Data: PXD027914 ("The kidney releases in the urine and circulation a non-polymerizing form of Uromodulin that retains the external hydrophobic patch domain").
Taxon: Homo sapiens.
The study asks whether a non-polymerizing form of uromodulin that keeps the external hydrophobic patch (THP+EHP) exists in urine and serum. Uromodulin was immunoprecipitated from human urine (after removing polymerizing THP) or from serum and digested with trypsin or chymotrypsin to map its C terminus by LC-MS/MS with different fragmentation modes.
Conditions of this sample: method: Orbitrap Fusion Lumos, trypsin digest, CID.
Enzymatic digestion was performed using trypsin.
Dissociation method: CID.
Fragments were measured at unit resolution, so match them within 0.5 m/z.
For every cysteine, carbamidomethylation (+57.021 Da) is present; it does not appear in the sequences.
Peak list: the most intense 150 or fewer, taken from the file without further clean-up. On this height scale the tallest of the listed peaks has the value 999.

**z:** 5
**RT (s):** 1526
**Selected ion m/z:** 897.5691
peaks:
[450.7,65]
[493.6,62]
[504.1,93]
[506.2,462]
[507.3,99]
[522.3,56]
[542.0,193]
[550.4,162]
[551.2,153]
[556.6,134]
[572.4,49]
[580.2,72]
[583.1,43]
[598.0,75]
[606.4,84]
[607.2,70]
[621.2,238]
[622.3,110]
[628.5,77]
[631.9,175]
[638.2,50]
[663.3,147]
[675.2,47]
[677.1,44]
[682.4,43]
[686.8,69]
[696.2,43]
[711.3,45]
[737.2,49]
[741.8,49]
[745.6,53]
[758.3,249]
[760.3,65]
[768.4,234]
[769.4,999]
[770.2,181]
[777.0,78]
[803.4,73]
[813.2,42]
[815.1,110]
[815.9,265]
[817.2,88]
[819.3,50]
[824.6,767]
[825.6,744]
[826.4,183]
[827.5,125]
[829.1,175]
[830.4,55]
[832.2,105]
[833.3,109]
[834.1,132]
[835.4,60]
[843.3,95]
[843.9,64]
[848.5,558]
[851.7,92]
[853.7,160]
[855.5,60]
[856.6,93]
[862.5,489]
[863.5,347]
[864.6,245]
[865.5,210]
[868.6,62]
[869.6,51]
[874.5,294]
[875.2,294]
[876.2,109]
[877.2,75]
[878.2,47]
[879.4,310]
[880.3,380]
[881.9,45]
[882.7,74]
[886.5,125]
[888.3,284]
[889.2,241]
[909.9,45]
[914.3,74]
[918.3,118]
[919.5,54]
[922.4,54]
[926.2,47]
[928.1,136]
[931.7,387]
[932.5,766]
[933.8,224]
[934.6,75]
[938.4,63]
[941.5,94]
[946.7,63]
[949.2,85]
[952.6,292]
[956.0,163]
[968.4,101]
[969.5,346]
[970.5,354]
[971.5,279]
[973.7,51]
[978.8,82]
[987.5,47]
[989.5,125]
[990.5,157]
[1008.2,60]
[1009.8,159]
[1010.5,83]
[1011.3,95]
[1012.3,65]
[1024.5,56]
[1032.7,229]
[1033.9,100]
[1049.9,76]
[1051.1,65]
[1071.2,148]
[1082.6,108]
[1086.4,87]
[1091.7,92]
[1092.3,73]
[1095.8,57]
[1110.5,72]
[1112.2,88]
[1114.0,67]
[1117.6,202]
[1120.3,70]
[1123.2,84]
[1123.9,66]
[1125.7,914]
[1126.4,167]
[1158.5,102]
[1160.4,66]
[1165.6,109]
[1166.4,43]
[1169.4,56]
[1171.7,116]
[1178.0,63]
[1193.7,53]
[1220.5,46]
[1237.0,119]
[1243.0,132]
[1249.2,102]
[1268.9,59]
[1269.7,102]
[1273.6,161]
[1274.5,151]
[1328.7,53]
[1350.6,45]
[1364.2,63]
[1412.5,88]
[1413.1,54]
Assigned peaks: 506.2 is b9(2+); 550.4 is y5; 606.4 is b4 or b11(2+); 621.2 is y6; 622.3 is y6 isotope; 663.3 is b5; 758.3 is y7; 760.3 is b6; 815.1 is b14(2+); 817.2 is b7; 843.3 is b15(2+); 918.3 is y8; 989.5 is y9; 1011.3 is b9; 1012.3 is b9 isotope; 1110.5 is b10; 1117.6 is y10; 1171.7 is y20(2+); 1273.6 is y12; 1274.5 is y12 isotope; 1328.7 is y23(2+); 1364.2 is y24(2+)
Call: RCECGPGGHVTCQEGAACGPHEECRLEDGVQACHATGCGR picked at isotope +1 (fairly high, 85%)
Mods: only the fixed ones | Theoretical neutral mass: 4481.8042 Da | Organism: Homo sapiens | Order taken from the database: R1-G5, G8-H9, T11-E14, C18-P20, H21-D28, G29-V30, T36-R40